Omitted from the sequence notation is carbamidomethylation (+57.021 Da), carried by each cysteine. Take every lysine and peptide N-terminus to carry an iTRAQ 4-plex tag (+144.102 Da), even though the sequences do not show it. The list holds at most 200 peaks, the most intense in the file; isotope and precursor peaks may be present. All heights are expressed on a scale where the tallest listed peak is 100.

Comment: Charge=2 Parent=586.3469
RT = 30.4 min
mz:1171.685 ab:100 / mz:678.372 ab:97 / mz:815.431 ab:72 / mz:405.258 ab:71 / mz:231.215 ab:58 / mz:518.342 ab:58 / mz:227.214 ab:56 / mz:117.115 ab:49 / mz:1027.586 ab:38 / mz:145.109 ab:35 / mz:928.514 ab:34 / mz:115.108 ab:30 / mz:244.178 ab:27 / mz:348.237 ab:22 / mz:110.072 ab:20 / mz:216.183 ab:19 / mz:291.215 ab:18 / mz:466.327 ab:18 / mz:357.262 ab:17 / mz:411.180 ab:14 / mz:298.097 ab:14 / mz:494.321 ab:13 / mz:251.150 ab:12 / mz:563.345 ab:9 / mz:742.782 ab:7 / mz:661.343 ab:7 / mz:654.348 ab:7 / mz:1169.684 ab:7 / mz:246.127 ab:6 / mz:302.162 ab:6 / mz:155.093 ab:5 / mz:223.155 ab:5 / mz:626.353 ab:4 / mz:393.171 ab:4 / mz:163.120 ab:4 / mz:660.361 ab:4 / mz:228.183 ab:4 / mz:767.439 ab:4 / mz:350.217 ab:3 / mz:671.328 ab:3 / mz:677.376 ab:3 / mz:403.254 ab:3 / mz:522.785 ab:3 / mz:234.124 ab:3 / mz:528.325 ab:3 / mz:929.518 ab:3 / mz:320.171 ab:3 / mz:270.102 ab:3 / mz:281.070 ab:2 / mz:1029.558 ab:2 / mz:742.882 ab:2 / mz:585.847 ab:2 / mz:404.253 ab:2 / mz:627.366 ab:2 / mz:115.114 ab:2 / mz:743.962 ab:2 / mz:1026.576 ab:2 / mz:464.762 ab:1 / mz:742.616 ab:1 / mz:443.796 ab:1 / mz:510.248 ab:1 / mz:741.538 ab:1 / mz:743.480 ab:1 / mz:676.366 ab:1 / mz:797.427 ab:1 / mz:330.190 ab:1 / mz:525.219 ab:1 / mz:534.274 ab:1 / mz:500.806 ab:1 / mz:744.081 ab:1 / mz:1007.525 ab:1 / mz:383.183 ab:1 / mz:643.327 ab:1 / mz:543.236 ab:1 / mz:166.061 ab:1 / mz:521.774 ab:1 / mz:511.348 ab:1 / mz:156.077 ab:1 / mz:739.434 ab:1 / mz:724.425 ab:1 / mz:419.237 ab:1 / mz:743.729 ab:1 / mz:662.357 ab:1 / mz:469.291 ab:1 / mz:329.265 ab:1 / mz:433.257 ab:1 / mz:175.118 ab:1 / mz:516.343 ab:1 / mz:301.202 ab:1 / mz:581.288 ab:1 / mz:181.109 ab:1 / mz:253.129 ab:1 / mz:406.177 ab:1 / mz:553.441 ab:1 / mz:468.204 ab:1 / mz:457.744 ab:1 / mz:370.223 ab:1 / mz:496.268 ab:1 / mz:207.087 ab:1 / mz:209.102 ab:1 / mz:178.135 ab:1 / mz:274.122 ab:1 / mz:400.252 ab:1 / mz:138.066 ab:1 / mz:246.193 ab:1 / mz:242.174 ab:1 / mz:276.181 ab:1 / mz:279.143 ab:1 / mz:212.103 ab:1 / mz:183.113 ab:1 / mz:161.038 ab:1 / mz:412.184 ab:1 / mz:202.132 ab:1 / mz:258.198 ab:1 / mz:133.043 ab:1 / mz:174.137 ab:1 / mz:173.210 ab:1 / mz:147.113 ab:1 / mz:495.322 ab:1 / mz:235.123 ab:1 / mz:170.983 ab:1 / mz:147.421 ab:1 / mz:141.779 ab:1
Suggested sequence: VLHCIGGK
Assignment confidence: 99%
Modifications: only the fixed ones; Precursor mass error: +0.5 ppm; Explained intensity: 73%; Protein match: Bifunctional protein GlmU (glmU, Q50986); Protein positions: 26-33; Species: Neisseria gonorrhoeae; Neutral mass: 1170.679 Da; Order not shown by the fragments: none
Peak annotations: y1 (291.22) | y2 (348.24) | y3 (405.26) | y4 (518.34) | y5 (678.37) | y6 (815.43) | y7 (928.51) | y7^2+ (464.76) | b1 (244.18) | b2 (357.26) | b3 (494.32) | b4 (654.35) | b5 (767.44) | y5-17 (661.34) | a1 (216.18) | a2 (329.27) | a3 (466.33) | a4 (626.35) | prec (1171.69) | int(LH-28) (223.16) | int(CI-28) (246.13) | int(LH) (251.15) | int(HC-28) (270.10) | int(CI) (274.12) | int(HC) (298.10) | int(LHC) (411.18) | int(HCIG) (468.20) | Imm-H (110.07) | Imm-C(cam) (133.04) | intact tag (145.11) | reporter ion (115.11) | reporter ion (115.11) | reporter ion (117.12) | int(LHC) iso1 (412.18) | b3 iso1 (495.32) | y7 iso1 (929.52)

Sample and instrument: Sample origin: Neisseria gonorrhoeae. The sample: material: cells; medium: GC agar; time: 20 h growth; extract: whole-cell lysate, tryptic peptides; itraq channels: reference strain ATCC 49226 (114) and three cephalosporin-resistant clinical isolates (115, 116, 117). Proteolysis: trypsin. MS instrument: Q Exactive.